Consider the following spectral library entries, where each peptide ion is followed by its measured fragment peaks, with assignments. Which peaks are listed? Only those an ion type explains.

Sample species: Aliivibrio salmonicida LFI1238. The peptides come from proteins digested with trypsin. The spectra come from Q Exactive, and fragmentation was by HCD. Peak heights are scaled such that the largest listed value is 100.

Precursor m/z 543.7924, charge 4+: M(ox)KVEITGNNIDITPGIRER
[159.076, 3] = internal-TG
[172.072, 4] = internal-GN
[175.119, 20] = y1
[187.144, 5] = internal-IT-CO
[197.128, 3] = internal-IT-H2O
[200.139, 6] = internal-NI-CO
[201.123, 25] = internal-VE-CO
[212.139, 5] = b2-CH4SO
[215.139, 7] = internal-IT
[228.134, 3] = internal-NI
[229.093, 3] = internal-NN
[229.118, 15] = internal-VE
[243.134, 4] = internal-EI
[273.119, 3] = internal-TGN
[276.137, 9] = b2
[304.162, 3] = y2
[330.166, 3] = internal-DIT
[342.202, 3] = internal-VEI
[355.700, 10] = y6-NH3++
[364.214, 34] = y6++
[375.206, 9] = b3
[387.163, 3] = internal-TGNN
[406.226, 3] = y7-NH3++
[414.738, 22] = y7++
[440.250, 3] = b4-CH4SO
[462.274, 4] = y8-H2O++
[471.280, 57] = y8++
[493.734, 4] = b9-NH3++
[502.244, 4] = b9++
[504.248, 11] = b4
[519.788, 4] = y9-H2O++
[520.284, 4] = y9-NH3++
[528.793, 100] = y9++
[585.335, 21] = y10++
[599.322, 2] = b5-H2O
[613.341, 5] = y5-NH3
[617.334, 11] = b5
[633.844, 5] = y11-NH3++
[642.357, 9] = y11++
[690.866, 4] = y12-NH3++
[699.377, 2] = y12++
[700.372, 3] = b6-H2O
[710.394, 15] = y6-NH3
[718.379, 5] = b6
[719.377, 10] = y13-NH3++
[727.420, 14] = y6
[727.889, 4] = y13++
[769.899, 3] = y14-NH3++
[775.401, 5] = b7
[811.439, 4] = y7-NH3
[828.469, 3] = y7
[889.444, 5] = b8
[986.459, 3] = b9-NH3
[1003.488, 7] = b9
Probability: 99%

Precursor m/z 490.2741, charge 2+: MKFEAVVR
[72.081, 12] = imm(V)
[84.081, 71] = imm(K-NH3)
[101.108, 5] = imm(K)
[104.053, 74] = imm(M)
[120.081, 20] = imm(F)
[175.119, 32] = y1
[243.116, 12] = b2-NH3
[257.161, 9] = y2-NH3
[260.143, 31] = b2
[274.187, 5] = y2
[348.155, 10] = internal-FEA
[373.255, 8] = y3
[407.211, 15] = b3
[416.240, 12] = y7-NH3++
[424.753, 31] = y7++
[444.293, 31] = y4
[573.335, 36] = y5
[720.403, 100] = y6
Probability: 99%

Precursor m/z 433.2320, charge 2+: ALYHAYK
[84.081, 37] = imm(K-NH3)
[86.097, 100] = imm(L/I)
[101.108, 2] = imm(K)
[110.072, 19] = imm(H)
[129.102, 48] = y1-H2O
[130.086, 18] = y1-NH3
[136.076, 35] = imm(Y)
[147.113, 26] = y1
[157.134, 73] = a2
[181.108, 2] = internal-HA-CO
[185.128, 12] = b2
[209.103, 11] = internal-HA
[259.640, 5] = y4++
[273.134, 2] = internal-YH-CO
[301.129, 13] = internal-YH
[310.176, 4] = y2
[341.171, 7] = y5++
[372.166, 13] = internal-YHA
[381.213, 11] = y3
[397.713, 4] = y6++
[414.216, 1] = internal-LYH
[485.250, 2] = b4
[518.271, 7] = y4
[681.335, 6] = y5
Probability: 99%